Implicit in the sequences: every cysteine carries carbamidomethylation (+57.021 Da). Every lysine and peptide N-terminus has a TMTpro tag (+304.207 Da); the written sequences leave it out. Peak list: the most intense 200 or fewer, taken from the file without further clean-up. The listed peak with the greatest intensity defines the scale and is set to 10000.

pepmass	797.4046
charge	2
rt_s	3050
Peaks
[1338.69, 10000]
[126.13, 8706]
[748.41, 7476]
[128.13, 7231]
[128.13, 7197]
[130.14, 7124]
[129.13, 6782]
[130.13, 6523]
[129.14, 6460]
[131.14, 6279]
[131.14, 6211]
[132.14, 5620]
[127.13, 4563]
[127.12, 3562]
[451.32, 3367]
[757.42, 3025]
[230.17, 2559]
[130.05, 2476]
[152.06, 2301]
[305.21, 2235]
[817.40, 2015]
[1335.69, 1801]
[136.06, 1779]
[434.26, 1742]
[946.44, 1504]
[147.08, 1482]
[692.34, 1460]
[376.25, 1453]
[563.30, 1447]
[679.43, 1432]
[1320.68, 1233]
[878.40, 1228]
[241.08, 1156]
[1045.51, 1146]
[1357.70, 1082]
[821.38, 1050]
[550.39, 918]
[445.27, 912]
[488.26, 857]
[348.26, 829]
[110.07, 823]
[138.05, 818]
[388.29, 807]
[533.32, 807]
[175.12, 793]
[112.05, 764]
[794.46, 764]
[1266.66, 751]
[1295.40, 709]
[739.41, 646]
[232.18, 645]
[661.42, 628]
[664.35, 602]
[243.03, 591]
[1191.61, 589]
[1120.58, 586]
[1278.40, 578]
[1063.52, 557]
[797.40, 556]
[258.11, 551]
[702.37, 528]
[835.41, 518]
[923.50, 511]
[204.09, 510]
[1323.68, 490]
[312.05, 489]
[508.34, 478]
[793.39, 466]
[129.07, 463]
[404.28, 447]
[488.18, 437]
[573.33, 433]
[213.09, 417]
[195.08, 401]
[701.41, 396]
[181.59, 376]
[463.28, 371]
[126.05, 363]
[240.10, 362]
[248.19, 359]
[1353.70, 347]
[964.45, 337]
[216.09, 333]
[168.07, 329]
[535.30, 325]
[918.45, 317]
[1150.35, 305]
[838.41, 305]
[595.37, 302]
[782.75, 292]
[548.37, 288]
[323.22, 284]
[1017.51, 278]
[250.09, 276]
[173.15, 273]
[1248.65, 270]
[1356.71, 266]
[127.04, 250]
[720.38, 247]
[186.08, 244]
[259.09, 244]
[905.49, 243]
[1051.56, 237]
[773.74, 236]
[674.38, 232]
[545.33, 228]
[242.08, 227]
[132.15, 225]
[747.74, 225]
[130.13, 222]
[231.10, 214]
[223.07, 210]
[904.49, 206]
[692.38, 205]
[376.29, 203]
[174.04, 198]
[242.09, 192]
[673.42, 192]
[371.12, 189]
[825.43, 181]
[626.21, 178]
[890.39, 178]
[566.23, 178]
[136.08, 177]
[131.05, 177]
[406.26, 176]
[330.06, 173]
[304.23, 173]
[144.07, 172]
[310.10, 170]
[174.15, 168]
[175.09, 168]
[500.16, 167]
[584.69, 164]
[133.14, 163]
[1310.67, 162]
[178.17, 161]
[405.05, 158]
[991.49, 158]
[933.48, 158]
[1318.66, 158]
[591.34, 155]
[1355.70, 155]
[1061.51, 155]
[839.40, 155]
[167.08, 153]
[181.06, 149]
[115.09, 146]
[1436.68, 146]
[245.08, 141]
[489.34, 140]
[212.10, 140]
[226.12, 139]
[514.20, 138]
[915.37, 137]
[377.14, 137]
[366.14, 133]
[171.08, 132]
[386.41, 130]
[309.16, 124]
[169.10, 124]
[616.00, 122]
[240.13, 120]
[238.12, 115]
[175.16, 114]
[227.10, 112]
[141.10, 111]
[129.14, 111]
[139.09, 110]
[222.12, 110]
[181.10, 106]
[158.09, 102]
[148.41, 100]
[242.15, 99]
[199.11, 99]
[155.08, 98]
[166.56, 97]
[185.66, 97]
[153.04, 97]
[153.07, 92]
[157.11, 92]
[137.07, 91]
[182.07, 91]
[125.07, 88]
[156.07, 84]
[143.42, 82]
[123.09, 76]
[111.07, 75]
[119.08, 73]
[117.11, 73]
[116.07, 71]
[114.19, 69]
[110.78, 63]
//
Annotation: y1 = 451.32 | y2 = 550.39 | y3 = 679.43 | y4 = 794.46 | y5 = 923.50 | y6 = 1051.56 | b1 = 376.25 | b5 = 915.37 | y3-H2O = 661.42 | y5-H2O = 905.49 | y7-H3PO4 = 1120.58 | b2-H3PO4 = 445.27 | b3-H3PO4 = 573.33 | b4-H3PO4 = 702.37 | b5-H3PO4 = 817.40 | b6-H3PO4 = 946.44 | b7-H3PO4 = 1045.51 | a1 = 348.26 | precursor-H3PO4++ = 748.41 | precursor++ = 797.40 | tag ion = 305.21 | tag reporter = 126.13 | tag reporter = 127.12 | tag reporter = 127.13 | tag reporter = 128.13 | tag reporter = 128.13 | tag reporter = 129.13 | tag reporter = 129.14 | tag reporter = 129.14 | tag reporter = 130.13 | tag reporter = 130.13 | tag reporter = 130.14 | tag reporter = 131.14 | tag reporter = 131.14 | tag reporter = 132.14 | tag reporter = 132.15 | tag reporter = 133.14
Peptide: AS[Phospho]QEDEVK (confidence 0.99)
Modified residues: phosphorylation on S2
Molecular formula: C52[13C]14H111N12[15N]4O26P
Precursor mass error: +0.1 ppm
Cleavages seen: 7 of 7
Protein match: E3 ubiquitin-protein ligase BRE1A (Rnf20, Q5DTM8)
Protein positions: 552-559
Organism: Mus musculus

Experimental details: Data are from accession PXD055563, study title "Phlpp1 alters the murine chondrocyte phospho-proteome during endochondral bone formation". The sample under study is from Mus musculus. Recorded for this sample: material: chondrocytes; extract: phosphopeptide enriched (Fe-NTA); fraction: 07. Cleavage enzyme: trypsin. Spectra from Orbitrap Fusion Lumos.